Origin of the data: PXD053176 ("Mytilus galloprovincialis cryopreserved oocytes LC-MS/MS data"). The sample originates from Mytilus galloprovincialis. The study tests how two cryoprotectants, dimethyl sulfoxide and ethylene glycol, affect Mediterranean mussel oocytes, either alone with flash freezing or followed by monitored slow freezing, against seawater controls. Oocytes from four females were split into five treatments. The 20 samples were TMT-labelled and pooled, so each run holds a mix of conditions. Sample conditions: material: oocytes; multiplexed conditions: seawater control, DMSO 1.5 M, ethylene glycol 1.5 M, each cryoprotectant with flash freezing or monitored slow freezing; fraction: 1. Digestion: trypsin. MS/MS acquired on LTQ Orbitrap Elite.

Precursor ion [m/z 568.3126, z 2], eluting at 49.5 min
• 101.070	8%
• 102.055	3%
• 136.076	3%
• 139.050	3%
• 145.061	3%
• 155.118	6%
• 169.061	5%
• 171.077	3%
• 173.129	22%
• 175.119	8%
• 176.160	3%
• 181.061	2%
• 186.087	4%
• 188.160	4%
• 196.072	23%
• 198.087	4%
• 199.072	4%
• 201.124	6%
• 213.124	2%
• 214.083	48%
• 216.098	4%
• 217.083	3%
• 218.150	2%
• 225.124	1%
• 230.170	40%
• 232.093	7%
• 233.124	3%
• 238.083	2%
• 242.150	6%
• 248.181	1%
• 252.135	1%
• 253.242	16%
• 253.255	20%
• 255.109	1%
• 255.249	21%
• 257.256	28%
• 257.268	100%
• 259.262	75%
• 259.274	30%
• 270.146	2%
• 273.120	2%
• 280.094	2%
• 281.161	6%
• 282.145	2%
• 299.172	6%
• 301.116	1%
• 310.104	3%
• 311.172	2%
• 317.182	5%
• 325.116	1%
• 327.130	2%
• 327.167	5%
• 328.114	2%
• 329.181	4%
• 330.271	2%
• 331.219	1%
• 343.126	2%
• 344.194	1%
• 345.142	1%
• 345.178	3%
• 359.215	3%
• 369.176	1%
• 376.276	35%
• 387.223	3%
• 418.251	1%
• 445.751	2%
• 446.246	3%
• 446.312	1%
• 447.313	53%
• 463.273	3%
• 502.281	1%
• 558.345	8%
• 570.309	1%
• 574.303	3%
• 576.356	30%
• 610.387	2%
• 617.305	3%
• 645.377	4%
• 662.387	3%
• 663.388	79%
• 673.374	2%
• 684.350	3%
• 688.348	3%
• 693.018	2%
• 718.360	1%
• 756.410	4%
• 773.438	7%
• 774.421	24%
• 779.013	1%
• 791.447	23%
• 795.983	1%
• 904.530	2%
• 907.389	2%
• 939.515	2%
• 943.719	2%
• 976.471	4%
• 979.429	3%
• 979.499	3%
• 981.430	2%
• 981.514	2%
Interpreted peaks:
376.28	y(1) +K[TMT6plex]
447.31	y(2) +A
576.36	y(3) +E
663.39	y(4) +S
791.45	y(5) +Q
904.53	y(6) +L
145.06	b(2) +GS
232.09	b(3) +S
345.18	b(4) +L
558.35	y(3)-H2O
645.38	y(4)-H2O
773.44	y(5)-H2O
774.42	y(5)-NH3
387.22	y(5)-H2O++
214.08	b(3)-H2O
327.17	b(4)-H2O
317.18	a(4)
311.17	int(SLQ-H2O)
327.13	int(QSE-H2O)
329.18	int(SLQ)
345.14	int(QSE)
101.07	imm Q
102.06	imm E
230.17	tag ion
Best candidate: GSSLQSEAK[TMT6plex]
Est. probability: 99%
Mods: a TMT 6/10/11-plex tag on K9 | Mass error: +2.0 ppm | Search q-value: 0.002 | Species: Mytilus galloprovincialis